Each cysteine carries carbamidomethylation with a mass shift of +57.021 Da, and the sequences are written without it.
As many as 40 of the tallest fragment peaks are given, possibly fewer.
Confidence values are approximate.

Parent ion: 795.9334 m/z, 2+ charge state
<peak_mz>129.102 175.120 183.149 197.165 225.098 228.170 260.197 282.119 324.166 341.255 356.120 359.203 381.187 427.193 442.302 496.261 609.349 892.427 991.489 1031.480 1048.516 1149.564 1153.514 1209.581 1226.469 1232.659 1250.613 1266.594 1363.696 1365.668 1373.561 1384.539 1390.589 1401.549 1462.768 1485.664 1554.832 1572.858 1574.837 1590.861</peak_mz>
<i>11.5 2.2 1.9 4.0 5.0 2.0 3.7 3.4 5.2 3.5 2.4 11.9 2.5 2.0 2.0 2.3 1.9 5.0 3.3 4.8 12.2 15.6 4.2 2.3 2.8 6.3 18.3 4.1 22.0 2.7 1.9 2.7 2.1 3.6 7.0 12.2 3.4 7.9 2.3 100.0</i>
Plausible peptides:
  KVLTTGVN(-17.03)GELHPSR [70%]
Neutral mass: 1589.852 Da
Assignments: 175.120 is y1; 228.170 is b2; 341.255 is b3; 359.203 is y3; 442.302 is b4; 496.261 is y4; 609.349 is y5; 892.427 is y8; 991.489 is y9; 1031.480 is y10-NH3; 1048.516 is y10; 1149.564 is y11; 1232.659 is b12; 1250.613 is y12; 1363.696 is y13; 1462.768 is y14; 1590.861 is p

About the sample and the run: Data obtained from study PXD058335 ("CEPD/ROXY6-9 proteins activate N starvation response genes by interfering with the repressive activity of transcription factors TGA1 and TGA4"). Sampled organism(s): Arabidopsis thaliana. Sample conditions: strain: Col-0; material: root; treatment: biotin 150 µM, 1 h; extract: streptavidin pull-down of biotinylated proteins. Digestion: trypsin. The mass spectrometer was Q Exactive HF. The software merged each recognised isotope cluster into one peak at charge 1.